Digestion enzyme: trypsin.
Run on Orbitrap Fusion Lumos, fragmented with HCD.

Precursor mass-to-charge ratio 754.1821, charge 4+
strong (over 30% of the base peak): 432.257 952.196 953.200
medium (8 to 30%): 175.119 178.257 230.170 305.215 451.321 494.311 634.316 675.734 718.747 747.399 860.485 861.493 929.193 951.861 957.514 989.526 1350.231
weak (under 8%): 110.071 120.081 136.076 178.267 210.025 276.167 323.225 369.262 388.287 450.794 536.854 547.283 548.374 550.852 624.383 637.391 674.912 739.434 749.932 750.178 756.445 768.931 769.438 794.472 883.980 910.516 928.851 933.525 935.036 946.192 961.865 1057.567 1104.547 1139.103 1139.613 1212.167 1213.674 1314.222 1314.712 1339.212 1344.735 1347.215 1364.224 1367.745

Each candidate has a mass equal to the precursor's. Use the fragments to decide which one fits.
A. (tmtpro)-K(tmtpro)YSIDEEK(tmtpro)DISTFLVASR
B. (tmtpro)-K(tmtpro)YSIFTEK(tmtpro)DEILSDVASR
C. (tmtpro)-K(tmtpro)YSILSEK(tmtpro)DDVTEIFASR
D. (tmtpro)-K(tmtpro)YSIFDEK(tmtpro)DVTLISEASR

Select B ((tmtpro)-K(tmtpro)YSIFTEK(tmtpro)DEILSDVASR). b and y ions with a match: 10 for A, 25 for B, 8 for C and 10 for D.

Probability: 99%
Peak identities: immonium F 120.08, immonium Y 136.08, y1 175.12, cleaved tag 305.22, b1²⁺ 369.26, y4 432.26, b2²⁺ 450.79, b3²⁺ 494.31, y5 547.28, b4²⁺ 550.85, b5²⁺ 624.38, y6 634.32, b8³⁺ 637.39, b6²⁺ 674.91, b9³⁺ 675.73, b10³⁺ 718.75, b7²⁺ 739.43, y7 747.40, precursor-NH3⁴⁺ 749.93, precursor-NH3⁴⁺ M+1 750.18, b11³⁺ 756.45, y11²⁺ 768.93, y11²⁺ M+1 769.44, y8 860.49, b14³⁺ 861.49, y13²⁺ 883.98, y14²⁺ 957.51, y9 989.53, y16²⁺ 1057.57, y10 1104.55, y17²⁺ 1139.10, y17²⁺ M+1 1139.61